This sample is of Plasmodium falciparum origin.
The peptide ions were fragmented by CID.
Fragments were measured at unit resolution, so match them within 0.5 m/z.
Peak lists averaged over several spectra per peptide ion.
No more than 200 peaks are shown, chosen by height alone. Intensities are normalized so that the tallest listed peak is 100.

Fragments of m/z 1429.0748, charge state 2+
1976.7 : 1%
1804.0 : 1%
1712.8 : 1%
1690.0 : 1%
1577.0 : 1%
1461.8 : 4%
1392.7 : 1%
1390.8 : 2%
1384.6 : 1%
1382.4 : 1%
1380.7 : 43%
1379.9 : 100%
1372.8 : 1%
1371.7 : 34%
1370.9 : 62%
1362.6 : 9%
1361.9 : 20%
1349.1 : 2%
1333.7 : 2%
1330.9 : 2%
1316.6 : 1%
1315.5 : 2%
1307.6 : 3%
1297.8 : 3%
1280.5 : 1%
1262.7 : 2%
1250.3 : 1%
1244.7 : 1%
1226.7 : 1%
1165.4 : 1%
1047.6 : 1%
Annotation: 1379.9: p-H3PO4 2+, 1461.8: y15, 1390.8: y14, 1047.6: y10, 1976.7: b17-H3PO4, 1712.8: b15-H3PO4
Interpretation: S[Phospho]DHEM[Oxidation]Y[Phospho]DNIDAGASQTYPVQAGAIK
Estimated confidence: 85%
Monoisotopic mass: 2856.1351 Da | Share of listed intensity explained: 36% | Bond coverage: 3 of 24 | Order not shown by the fragments: S1-D10, G12-Q15, T16-K25